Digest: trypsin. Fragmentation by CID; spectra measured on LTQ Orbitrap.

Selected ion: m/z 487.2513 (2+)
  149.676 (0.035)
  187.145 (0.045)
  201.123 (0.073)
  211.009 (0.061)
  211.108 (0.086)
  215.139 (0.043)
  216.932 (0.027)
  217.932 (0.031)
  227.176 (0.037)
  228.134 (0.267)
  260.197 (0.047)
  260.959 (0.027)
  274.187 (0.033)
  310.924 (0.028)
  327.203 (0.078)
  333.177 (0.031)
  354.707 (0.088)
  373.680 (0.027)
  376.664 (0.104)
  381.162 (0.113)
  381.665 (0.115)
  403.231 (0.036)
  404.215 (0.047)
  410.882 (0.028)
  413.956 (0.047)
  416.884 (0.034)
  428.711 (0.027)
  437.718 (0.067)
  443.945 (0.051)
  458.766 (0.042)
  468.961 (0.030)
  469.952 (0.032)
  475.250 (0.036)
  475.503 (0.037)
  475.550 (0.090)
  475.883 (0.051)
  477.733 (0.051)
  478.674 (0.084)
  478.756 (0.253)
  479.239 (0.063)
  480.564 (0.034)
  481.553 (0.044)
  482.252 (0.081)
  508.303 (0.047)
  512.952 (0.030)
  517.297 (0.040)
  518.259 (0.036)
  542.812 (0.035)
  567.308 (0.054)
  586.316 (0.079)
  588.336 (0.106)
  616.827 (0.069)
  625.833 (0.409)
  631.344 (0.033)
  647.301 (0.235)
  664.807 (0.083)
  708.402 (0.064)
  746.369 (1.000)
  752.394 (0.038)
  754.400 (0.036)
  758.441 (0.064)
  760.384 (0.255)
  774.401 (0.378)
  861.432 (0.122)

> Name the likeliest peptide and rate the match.
VQVEDEVR (99%)

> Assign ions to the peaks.
211.108  b2-17
228.134  b2
274.187  y2
327.203  b3
403.231  y3
428.711  y7-18^2
437.718  y7^2
518.259  y4
647.301  y5
746.369  y6

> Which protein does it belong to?
DNA topoisomerase 4 subunit B (parE, P0C1S7), residues 603 to 610 (not unique: other genes encoding it, 4).